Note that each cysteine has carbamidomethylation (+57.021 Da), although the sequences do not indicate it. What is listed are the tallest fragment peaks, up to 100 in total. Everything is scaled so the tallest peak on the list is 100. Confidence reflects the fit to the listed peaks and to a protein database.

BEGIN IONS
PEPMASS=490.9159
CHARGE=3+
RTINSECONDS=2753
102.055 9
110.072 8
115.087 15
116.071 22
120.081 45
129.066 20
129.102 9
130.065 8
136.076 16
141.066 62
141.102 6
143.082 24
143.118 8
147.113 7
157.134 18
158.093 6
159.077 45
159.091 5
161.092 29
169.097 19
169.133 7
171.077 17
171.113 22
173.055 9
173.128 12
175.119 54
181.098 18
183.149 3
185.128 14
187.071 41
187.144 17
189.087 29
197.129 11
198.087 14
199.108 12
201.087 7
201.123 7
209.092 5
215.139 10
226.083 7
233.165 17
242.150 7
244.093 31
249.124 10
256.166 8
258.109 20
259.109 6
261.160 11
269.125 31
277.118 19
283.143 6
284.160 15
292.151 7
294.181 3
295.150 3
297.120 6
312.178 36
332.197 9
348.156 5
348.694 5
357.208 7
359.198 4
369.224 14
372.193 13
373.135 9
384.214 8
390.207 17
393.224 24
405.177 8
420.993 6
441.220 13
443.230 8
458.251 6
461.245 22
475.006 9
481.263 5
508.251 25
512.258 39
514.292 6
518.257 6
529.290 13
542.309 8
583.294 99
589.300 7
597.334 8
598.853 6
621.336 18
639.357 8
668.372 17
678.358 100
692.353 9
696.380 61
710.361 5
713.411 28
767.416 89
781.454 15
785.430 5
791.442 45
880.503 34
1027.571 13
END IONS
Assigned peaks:
imm(E) 102.06
imm(H) 110.07
internal AA-CO 115.09
imm(F) 120.08
internal GA 129.07
internal AA 143.08
internal LA-CO 157.13
y1-NH3 158.09
a2 159.08
internal DG 173.06
y1 175.12
internal LA 185.13
b2 187.07
internal AE 201.09
b3-H2O 226.08
internal FL-CO 233.17
b3 244.09
internal EF-CO 249.12
internal AIA 256.17
internal GAE 258.11
internal EF-H2O 259.11
internal FL 261.16
internal EF 277.12
y5-H2O(2+) 283.14
y5(2+) 292.15
y2-NH3 295.15
b4-H2O 297.12
y2 312.18
internal FLA 332.20
internal AEF 348.16
y6(2+) 348.69
internal DGAE 373.14
y7(2+) 384.21
internal GAEF 405.18
y3 441.22
y4 512.26
y9(2+) 514.29
y5 583.29
y6 696.38
y7 767.42
y8 880.50
y9 1027.57
Proposed peptide: ADGAEFLAIAAEHR
Certainty: 99%
Modifications: none | Elemental formula: C64H99N19O21 | Intensity explained: 50% | Backbone bonds with an ion: 11 of 13 | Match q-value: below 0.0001 | Species: Frankia alni | Residues the ladder does not order: A1-D2, A4-E5

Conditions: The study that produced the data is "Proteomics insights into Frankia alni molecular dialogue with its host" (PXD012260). The origin of the sample is Frankia alni ACN14a. Sample conditions: strain: ACN14a. Enzyme used for proteolysis: trypsin. Spectra were acquired on Q Exactive.